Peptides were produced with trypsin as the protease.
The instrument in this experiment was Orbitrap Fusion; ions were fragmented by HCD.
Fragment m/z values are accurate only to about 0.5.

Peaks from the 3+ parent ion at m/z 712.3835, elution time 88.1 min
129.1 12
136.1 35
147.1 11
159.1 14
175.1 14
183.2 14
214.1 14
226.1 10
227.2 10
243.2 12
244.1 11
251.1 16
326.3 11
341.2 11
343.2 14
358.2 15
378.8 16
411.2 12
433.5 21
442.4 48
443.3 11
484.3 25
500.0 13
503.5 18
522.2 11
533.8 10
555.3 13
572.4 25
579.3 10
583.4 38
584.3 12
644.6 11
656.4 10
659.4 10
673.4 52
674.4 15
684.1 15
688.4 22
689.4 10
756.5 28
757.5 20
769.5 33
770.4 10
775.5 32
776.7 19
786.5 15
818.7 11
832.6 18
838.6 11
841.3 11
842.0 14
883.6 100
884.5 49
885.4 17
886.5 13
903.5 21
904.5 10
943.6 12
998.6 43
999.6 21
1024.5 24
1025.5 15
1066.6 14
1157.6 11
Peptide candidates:
#1 GEPKDELPTGIDPLTLNAVR (confidence 0.99)
PTMs: none | Monoisotopic mass: 2134.1270 Da | Error: +0.8 ppm | Intensity explained: 44% | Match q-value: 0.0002 | Residues the ladder does not order: G1-L7, P8-T9, L16-V19
Annotated peaks: 883.6 -> y_8 | 673.4 -> y_6 | 884.5 -> y_8 13C | 442.4 -> y_8^2 | 998.6 -> y_9 | 769.5 -> b_7 | 484.3 -> b_9^2 | 572.4 -> y_5 | 1024.5 -> b_10 | 999.6 -> y_9 13C | 786.5 -> y_7 | 684.1 -> y_13^2 | 1025.5 -> b_10 13C | 674.4 -> y_6 13C | 159.1 -> a_2 | 175.1 -> y_1 | 500.0 -> y_9^2 | 656.4 -> b_6 or y_6-17 | 770.4 -> b_7 13C